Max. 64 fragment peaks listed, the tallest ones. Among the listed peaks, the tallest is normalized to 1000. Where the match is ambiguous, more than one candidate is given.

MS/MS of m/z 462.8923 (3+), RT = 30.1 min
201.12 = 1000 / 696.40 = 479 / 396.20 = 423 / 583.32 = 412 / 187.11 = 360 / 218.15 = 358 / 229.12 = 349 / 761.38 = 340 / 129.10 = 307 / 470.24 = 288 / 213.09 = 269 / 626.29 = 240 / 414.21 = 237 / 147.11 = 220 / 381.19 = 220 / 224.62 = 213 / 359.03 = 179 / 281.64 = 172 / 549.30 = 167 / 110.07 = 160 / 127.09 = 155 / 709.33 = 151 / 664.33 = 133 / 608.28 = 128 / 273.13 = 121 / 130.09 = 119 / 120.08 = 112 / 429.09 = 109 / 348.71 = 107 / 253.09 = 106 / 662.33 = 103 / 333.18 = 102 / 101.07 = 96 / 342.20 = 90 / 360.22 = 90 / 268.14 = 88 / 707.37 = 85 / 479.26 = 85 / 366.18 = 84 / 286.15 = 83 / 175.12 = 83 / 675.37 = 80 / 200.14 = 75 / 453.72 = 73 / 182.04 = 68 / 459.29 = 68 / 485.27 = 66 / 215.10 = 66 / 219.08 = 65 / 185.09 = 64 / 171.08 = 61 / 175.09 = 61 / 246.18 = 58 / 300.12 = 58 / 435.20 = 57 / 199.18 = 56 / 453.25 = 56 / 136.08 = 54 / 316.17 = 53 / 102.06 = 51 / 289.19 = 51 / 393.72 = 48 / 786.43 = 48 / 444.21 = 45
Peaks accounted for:
147.11: y1 +K
218.15: y2 +A
549.30: y5 +SPF
664.33: y6 +D
761.38: y7 +P
381.19: y7^2
286.15: b2 +ER
414.21: b3 +Q
626.29: b5 +PD
129.10: y1-H2O
130.09: y1-NH3
200.14: y2-H2O
201.12: y2-NH3
268.14: b2-H2O
396.20: b3-H2O
608.28: b5-H2O
102.06: a1
300.12: int. PDS
316.17: int. PFA
101.07: imm(Q)
120.08: imm(F)
Assignment: ERQPDPDSPFAK
Est. probability: 0.99
Modifications: none; Mass error: -1.8 ppm; Explained intensity: 45%; Bonds covered: 7 of 11; Precursor neutral mass: 1385.655 Da

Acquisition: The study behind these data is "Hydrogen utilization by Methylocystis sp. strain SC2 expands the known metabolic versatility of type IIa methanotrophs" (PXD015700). The biological material was derived from Methylocystis hydrogenophila. The study tests whether the type IIa methanotroph Methylocystis sp. strain SC2 can use hydrogen together with methane to raise biomass and protein yield. Cultures were grown at different CH4/O2 ratios with or without added H2, and their proteomes were compared by label-free proteomics. Experimental condition: strain: SC2; material: cells. Protein cleavage by trypsin. Measurements were performed with Q Exactive as the instrument.